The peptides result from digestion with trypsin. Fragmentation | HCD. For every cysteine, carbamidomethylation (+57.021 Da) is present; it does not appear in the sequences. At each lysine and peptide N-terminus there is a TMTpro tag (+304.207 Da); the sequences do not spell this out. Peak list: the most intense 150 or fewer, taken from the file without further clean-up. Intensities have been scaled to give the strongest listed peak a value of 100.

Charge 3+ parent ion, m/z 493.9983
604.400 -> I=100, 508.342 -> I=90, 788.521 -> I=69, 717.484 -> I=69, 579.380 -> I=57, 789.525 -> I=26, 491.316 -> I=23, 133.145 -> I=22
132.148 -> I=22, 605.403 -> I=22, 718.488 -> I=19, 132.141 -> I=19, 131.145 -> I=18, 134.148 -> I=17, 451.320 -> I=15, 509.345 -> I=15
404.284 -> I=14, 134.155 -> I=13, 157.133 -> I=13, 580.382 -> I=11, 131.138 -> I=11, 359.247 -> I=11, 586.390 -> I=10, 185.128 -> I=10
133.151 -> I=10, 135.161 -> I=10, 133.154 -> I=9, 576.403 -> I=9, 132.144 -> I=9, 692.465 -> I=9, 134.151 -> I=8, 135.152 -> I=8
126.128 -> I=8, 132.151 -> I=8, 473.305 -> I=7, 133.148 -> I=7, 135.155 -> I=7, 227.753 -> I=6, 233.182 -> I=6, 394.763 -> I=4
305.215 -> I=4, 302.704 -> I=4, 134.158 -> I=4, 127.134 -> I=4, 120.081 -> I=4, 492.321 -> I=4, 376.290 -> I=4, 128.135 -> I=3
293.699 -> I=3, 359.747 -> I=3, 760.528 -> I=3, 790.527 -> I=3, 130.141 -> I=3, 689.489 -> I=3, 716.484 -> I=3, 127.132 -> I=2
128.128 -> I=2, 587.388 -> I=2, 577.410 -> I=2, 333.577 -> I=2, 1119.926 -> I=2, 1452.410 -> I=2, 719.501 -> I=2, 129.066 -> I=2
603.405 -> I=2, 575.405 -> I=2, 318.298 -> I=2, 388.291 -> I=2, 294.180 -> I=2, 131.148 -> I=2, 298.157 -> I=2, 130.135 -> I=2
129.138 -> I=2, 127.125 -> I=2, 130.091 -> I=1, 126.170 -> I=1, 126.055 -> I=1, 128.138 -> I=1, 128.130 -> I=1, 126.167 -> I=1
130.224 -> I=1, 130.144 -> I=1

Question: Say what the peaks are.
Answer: [(451.320, "y1"), (508.342, "y2"), (579.380, "y3"), (692.465, "y4"), (404.284, "b1"), (491.316, "b2"), (604.400, "b3"), (717.484, "b4"), (788.521, "b5"), (473.305, "b2-H2O"), (586.390, "b3-H2O"), (376.290, "a1"), (576.403, "a3"), (689.489, "a4"), (760.528, "a5"), (129.066, "int AG"), (157.133, "int LA-CO"), (185.128, "int LA"), (305.215, "whole tag"), (126.128, "tag reporter"), (127.125, "tag reporter"), (127.132, "tag reporter"), (127.134, "tag reporter"), (128.128, "tag reporter"), (128.130, "tag reporter"), (128.135, "tag reporter"), (128.138, "tag reporter"), (129.138, "tag reporter"), (130.135, "tag reporter"), (130.141, "tag reporter"), (130.144, "tag reporter"), (131.138, "tag reporter"), (131.145, "tag reporter"), (131.148, "tag reporter"), (132.141, "tag reporter"), (132.144, "tag reporter"), (132.148, "tag reporter"), (132.151, "tag reporter"), (133.145, "tag reporter"), (133.148, "tag reporter"), (133.151, "tag reporter"), (133.154, "tag reporter"), (134.148, "tag reporter"), (134.151, "tag reporter"), (134.155, "tag reporter"), (134.158, "tag reporter"), (135.152, "tag reporter"), (135.155, "tag reporter"), (135.161, "tag reporter"), (492.321, "b2 M+1"), (509.345, "y2 M+1"), (577.410, "a3 M+1"), (580.382, "y3 M+1"), (587.388, "b3-H2O M+1"), (605.403, "b3 M+1"), (718.488, "b4 M+1"), (789.525, "b5 M+1"), (790.527, "b5 M+2")]

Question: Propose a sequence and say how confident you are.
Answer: VSLLALAGK [0.99]

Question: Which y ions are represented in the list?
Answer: y1, y2, y3 and y4.

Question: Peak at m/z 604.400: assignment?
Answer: That's b3 at m/z 604.400, in other words the first 3 residues (VSL), charge 1+.